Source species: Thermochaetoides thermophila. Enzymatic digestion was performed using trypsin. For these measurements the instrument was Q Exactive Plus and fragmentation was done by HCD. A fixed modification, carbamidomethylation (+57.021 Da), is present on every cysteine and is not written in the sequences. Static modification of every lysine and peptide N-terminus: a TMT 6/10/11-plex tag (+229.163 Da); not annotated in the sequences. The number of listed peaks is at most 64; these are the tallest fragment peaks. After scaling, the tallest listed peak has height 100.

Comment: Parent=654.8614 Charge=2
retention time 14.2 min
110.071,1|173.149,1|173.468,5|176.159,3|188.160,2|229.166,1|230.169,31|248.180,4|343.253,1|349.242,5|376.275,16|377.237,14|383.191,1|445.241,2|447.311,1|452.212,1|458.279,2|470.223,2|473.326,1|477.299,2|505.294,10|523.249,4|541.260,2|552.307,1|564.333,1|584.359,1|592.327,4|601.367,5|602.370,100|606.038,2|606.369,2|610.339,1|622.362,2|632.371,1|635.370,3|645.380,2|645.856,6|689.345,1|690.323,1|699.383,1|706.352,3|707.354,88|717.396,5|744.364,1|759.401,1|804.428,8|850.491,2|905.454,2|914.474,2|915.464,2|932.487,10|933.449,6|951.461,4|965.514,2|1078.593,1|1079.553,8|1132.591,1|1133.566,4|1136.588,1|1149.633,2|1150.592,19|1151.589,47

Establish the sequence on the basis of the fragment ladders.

At charge 2+, a precursor m/z of 654.8614 gives a neutral mass of 1307.708 Da.

y ladder (C-terminus first), start = water + proton (19.018):
y1 376.275: +357.257 = K(+229.16)
y3 602.370: +226.095 = possibly E + P (order not shown)
y4 717.396: +115.026 = D
y5 804.428: +87.032 = S
y6 932.487: +128.059 = Q
Mass difference, last y ion to MH+: 376.23 = F with the terminal +229.16

b series, N-terminal residue first, counted from a proton (1.007):
b1 377.237: +376.230 = F with the terminal +229.16
b2 505.294: +128.057 = Q
b3 592.327: +87.033 = S
b4 707.354: +115.027 = D
b6 933.449: +226.095 = possibly E + P (order not shown)
Last b ion to MH+ minus water: 357.26 = K(+229.16)

These steps get as far as FQSD{226.095}K, leaving the gaps open.

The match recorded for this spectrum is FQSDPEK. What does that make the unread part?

PE weighs 226.095, for the gap of 226.095.
The peptide's calculated mass is 1307.713 Da.

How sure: 0.99
Peak assignments:
m/z 230.169: cleaved tag
m/z 349.242: a1
m/z 376.275: y1
m/z 377.237: b1
m/z 477.299: a2
m/z 505.294: b2
m/z 564.333: a3
m/z 584.359: y3-H2O
m/z 592.327: b3
m/z 602.370: y3
m/z 645.856: prec-H2O++
m/z 689.345: b4-H2O
m/z 690.323: b4-NH3
m/z 699.383: y4-H2O
m/z 707.354: b4
m/z 717.396: y4
m/z 804.428: y5
m/z 905.454: a6
m/z 914.474: y6-H2O
m/z 915.464: y6-NH3
m/z 932.487: y6
m/z 933.449: b6